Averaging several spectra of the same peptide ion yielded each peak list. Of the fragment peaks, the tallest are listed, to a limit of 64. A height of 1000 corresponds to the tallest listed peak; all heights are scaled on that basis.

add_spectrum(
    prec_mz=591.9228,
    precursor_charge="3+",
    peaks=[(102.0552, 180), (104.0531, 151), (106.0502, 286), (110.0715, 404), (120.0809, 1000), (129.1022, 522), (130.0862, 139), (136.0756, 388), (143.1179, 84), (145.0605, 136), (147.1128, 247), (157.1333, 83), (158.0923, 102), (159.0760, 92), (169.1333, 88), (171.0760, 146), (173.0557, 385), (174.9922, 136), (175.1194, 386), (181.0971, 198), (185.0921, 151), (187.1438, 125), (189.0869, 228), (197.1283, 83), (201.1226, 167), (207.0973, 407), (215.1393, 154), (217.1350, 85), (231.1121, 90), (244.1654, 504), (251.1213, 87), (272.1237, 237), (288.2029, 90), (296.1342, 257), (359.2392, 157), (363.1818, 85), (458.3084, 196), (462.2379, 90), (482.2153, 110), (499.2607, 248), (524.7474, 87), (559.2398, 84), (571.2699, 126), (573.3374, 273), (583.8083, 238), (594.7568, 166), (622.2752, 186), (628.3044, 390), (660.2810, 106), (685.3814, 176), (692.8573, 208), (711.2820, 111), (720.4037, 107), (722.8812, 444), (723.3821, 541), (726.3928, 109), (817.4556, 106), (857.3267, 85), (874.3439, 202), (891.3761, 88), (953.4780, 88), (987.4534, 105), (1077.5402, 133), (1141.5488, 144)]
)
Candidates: {"TGHWDNYKDAMFTTS": "99%"}
PTMs: none; Intensity explained: 31%; Backbone bonds with an ion: 10 of 14; Source protein: Threonine--tRNA ligase (thrS, P0A8M3)
Fragment assignments: 120.0809: immonium F, 207.0973: y2, 110.0715: immonium H, 136.0756: immonium Y, 106.0502: y1, 296.1342: b3, 189.0869: y2-H2O, 874.3439: b7, 594.7568: b10(2+), 104.0531: immonium M, 711.2820: b6, 482.2153: b4, 660.2810: b11(2+), 159.0760: b2, 857.3267: b7-NH3, 559.2398: b9(2+)

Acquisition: The sample comes from Escherichia coli. For these spectra the fragmentation method was HCD.